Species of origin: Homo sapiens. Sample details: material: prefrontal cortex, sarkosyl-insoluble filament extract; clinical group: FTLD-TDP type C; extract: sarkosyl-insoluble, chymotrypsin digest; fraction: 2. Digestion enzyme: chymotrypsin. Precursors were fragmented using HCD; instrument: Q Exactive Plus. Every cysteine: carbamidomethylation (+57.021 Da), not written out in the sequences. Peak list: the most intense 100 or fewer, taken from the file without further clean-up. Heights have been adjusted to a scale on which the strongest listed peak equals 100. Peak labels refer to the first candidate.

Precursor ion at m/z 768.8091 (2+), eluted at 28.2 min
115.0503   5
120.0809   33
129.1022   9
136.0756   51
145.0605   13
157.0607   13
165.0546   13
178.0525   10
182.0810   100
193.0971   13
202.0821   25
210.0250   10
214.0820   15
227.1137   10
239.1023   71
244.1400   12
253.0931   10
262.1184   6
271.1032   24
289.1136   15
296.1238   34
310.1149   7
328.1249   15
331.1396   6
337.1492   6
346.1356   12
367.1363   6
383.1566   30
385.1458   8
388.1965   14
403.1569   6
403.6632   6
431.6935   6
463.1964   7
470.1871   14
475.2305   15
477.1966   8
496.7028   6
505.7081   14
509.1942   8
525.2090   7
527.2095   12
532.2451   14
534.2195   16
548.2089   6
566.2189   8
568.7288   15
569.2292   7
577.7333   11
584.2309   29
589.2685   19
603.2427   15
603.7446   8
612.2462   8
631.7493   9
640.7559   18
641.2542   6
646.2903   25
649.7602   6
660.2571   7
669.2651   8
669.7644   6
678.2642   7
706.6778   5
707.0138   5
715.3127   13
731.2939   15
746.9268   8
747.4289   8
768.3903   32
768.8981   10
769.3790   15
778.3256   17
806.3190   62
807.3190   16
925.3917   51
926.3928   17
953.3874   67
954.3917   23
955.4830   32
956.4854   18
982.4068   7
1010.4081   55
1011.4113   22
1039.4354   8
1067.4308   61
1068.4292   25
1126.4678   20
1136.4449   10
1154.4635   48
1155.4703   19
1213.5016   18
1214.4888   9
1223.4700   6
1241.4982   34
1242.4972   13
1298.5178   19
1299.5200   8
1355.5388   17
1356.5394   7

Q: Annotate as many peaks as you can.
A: 182.08: y_1, 239.10: y_2, 953.39: b_10, 806.32: b_9, 1067.43: b_12, 1010.41: b_11, 925.39: a_10, 136.08: imm Y, 1154.46: b_13, 296.12: y_3, 1241.50: b_14, 120.08: imm F, 383.16: y_4, 584.23: y_7, 1068.43: b_12 isotope, 646.29: b_8, 202.08: int. SGG, 954.39: b_10 isotope, 1011.41: b_11 isotope, 1126.47: a_13, 1155.47: b_13 isotope, 589.27: b_7, 1298.52: b_15, 640.76: b_15-H2O(2+), 1213.50: a_14, 778.33: a_9, 1355.54: b_16, 926.39: a_10 isotope, 534.22: b_12(2+), 807.32: b_9 isotope, 289.11: int. GSSG, 568.73: b_13-H2O(2+), 731.29: y_8, 475.23: b_5, 532.25: b_6, 388.20: b_4, 470.19: y_5, 505.71: b_11(2+), 145.06: int. GS, 1242.50: b_14 isotope, 244.14: b_2, 527.21: y_6, 577.73: b_13(2+), 227.11: b_2-NH3, 1136.44: b_13-H2O, 1039.44: a_12, 1299.52: b_15 isotope, 612.25: b_14-H2O(2+), 566.22: y_7-H2O, 669.27: b_16-H2O(2+), 509.19: y_6-H2O, 477.20: b_10(2+), 1356.54: b_16 isotope, 569.23: b_13-H2O(2+) isotope, 525.21: b_12-H2O(2+), 641.25: b_15-H2O(2+) isotope, 496.70: b_11-H2O(2+), 403.66: b_9(2+), 649.76: b_15(2+), 669.76: b_16-H2O(2+) isotope, 262.12: int. FGG, 115.05: int. GG

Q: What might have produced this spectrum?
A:
* SRGSSGGGCFGGSSGGY | 0.99